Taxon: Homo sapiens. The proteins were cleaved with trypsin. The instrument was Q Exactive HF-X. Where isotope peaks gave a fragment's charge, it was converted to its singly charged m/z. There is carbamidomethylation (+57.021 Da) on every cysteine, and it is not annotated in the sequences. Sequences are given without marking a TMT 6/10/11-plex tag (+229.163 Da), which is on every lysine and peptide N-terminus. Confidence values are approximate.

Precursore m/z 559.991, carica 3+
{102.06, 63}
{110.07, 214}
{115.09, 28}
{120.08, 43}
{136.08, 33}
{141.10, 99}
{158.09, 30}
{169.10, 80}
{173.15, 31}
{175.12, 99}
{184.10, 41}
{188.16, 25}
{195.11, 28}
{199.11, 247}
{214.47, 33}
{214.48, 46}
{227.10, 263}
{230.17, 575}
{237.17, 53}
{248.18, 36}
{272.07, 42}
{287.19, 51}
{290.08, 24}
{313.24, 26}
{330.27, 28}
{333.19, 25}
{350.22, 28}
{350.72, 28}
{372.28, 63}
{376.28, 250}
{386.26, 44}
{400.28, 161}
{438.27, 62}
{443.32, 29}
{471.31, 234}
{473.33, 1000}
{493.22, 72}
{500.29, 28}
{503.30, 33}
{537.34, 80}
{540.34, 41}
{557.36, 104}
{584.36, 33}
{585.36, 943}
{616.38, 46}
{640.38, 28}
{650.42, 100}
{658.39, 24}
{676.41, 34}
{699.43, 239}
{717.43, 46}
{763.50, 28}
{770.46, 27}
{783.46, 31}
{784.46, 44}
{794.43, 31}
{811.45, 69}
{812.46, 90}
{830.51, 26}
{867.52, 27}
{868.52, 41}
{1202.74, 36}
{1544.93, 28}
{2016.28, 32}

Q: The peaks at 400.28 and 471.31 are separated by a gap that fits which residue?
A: gap=71.03; residue=alanine (A); residue mass=71.04

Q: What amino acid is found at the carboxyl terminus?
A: K (lysine).

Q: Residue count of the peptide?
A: 12 amino acid residues.

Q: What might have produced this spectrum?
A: GLANPEPAPEPK [confident]

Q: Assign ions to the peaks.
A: imm. E (102.06) | int PA-CO (141.10) | int PA (169.10) | int PE-CO (199.11) | int PE (227.10) | cleaved tag (230.17) | y_2++ (237.17) | b_1 (287.19) | y_4++ (350.22) | a_2 (372.28) | y_1 (376.28) | b_2 (400.28) | a_3 (443.32) | b_3 (471.31) | y_2 (473.33) | a_4 (557.36) | y_3-H2O (584.36) | b_4 (585.36) | y_4 (699.43) | y_5 (770.46) | a_6 (783.46) | b_6-NH3 (794.43) | b_6 (811.45) | y_6 (867.52)

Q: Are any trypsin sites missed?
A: The peptide contains none.

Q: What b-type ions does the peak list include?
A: b1, b2, b3, b4 and b6.

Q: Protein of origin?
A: Protein transport protein Sec16A (SEC16A, O15027), residues 2253 to 2264.

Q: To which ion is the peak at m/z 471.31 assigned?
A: The peak at m/z 471.31 belongs to b_3, i.e. the first 3 residues (GLA), charge 1+.